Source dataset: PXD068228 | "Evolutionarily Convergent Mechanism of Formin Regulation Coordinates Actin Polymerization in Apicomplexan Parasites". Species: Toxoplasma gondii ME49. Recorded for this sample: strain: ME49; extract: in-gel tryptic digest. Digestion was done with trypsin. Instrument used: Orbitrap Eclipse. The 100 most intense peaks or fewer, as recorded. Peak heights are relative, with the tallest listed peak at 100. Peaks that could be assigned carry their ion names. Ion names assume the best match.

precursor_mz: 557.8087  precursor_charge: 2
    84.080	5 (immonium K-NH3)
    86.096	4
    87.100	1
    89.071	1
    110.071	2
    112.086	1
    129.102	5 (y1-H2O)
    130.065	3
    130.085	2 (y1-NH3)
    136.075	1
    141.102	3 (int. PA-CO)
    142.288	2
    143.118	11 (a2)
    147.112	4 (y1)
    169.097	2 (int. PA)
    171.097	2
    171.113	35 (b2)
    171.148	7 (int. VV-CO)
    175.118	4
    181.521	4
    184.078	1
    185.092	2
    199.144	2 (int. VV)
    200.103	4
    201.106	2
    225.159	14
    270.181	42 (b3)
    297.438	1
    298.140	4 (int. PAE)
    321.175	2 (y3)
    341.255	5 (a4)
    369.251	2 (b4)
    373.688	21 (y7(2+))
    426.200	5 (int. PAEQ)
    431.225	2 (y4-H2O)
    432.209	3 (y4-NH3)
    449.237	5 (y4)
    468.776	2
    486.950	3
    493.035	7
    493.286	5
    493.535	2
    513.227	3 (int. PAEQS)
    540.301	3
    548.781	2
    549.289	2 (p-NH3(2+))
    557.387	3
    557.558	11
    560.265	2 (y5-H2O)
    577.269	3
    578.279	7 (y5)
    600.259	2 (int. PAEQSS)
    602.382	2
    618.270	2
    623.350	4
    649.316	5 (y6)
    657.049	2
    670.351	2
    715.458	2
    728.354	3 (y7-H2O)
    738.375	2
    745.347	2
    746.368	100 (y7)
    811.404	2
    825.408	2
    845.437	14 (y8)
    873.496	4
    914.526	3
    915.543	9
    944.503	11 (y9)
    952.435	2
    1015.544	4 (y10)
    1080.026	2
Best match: VAVVPAEQSSK
Chance of being right: 0.99
Lower-ranked matches: -
Modifications: none; Molecular formula: C48H83N13O17; Explained intensity: 71%; Backbone bonds with an ion: 9 of 10; Organism: Toxoplasma gondii; Observed mass: 1113.603 Da; Stretches of unproven order: none